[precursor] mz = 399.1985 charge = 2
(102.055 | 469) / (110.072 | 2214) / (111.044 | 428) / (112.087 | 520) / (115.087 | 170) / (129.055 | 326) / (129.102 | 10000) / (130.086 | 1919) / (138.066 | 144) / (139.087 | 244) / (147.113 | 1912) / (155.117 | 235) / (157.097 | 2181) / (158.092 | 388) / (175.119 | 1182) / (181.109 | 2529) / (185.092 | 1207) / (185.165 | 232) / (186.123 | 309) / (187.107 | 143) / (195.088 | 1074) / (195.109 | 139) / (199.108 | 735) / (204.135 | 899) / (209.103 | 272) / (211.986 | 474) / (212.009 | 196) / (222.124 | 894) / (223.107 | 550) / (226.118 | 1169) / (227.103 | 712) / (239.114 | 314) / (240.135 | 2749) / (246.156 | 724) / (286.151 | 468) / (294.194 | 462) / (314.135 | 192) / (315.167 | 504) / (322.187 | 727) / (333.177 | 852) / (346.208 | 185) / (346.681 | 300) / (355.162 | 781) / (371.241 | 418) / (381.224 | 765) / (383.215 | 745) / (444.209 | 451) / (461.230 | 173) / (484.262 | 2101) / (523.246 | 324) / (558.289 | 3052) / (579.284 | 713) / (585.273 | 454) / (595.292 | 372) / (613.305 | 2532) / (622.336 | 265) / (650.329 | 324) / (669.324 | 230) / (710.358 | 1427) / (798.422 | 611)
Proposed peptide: SPETHAR [99%]
PTMs: none
Calculated mass: 796.3828 Da
Precursor error: -0.4 ppm
Matched intensity: 29%
Bonds covered: 6 of 6
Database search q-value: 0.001
Protein match: Ribose import ATP-binding protein RbsA (rbsA, P36947)
Position in protein: 386-392
Specificity: one end was not made by the enzyme
Stretches of unproven order: none
Assignments: y5 at 613.305, imm. H at 110.072, a2 at 157.097, y4 at 484.262, y6 at 710.358, b2 at 185.092, y1 at 175.119, y3 at 383.215, y2 at 246.156, imm. R-NH3 at 112.087, imm. E at 102.055, y1-NH3 at 158.092, y5-H2O at 595.292, y6-H2O++ at 346.681, b3 at 314.135

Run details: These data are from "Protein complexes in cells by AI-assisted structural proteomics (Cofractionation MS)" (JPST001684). Sample origin: Bacillus subtilis subsp. subtilis str. 168. Conditions of this sample: strain: 168. For digestion, trypsin was used. The mass spectrometer used for acquisition was Q Exactive.